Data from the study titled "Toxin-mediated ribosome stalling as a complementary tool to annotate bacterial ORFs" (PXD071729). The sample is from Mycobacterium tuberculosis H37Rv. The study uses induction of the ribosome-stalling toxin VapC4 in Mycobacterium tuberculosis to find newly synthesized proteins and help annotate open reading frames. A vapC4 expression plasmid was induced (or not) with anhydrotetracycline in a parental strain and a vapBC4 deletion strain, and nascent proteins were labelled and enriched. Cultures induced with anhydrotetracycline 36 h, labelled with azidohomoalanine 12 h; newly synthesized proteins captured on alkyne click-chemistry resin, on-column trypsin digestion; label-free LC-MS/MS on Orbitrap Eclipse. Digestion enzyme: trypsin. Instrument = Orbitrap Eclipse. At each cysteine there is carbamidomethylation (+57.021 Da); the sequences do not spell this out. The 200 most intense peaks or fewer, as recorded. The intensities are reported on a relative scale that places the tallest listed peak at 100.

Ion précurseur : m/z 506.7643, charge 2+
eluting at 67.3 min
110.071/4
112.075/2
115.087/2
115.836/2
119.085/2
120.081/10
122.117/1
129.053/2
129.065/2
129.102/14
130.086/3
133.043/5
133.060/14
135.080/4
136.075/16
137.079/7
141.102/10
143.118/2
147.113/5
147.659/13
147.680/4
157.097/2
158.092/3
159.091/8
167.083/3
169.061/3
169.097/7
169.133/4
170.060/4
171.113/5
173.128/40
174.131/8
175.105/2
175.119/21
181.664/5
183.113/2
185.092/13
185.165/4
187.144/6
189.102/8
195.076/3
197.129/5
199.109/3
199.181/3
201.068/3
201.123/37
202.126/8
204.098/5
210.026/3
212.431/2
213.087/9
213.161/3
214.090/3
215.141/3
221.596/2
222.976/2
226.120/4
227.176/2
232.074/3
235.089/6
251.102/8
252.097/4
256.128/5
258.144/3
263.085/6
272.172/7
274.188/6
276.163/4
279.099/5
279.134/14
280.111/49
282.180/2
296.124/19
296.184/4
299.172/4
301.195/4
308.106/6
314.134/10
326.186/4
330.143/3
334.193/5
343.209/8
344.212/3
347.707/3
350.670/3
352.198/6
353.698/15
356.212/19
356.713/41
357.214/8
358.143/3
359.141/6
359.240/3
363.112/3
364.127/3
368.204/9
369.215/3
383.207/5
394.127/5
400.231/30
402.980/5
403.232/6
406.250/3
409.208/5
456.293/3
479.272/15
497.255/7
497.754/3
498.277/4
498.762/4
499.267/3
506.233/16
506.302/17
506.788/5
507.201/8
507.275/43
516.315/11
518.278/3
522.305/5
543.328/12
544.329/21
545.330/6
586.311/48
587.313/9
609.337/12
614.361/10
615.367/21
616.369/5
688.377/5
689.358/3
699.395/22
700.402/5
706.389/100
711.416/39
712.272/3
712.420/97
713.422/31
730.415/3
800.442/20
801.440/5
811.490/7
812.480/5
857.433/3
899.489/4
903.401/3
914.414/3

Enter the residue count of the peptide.
Residues: 8.

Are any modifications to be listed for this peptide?
The answer is no.

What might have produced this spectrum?
DPTLWPQR
Conf.: very high, 99%
Also possible: none found

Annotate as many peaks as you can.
{"158.092": "y1-NH3", "159.091": "imm(W)", "175.119": "y1", "185.092": "a2", "195.076": "b2-H2O", "213.087": "b2", "214.090": "b2 13C", "296.124": "b3-H2O", "314.134": "b3", "383.207": "y3-NH3", "400.231": "y3", "409.208": "b4-H2O", "586.311": "y4", "587.313": "y4 13C", "699.395": "y5", "700.402": "y5 13C", "800.442": "y6", "801.440": "y6 13C"}
Likely also present: SLVPASLPAR, charge 2, m/z 505.80; its peaks: b2 201.123, y3 343.209, y4 456.293, y5 543.328, y6 614.361, y7 711.416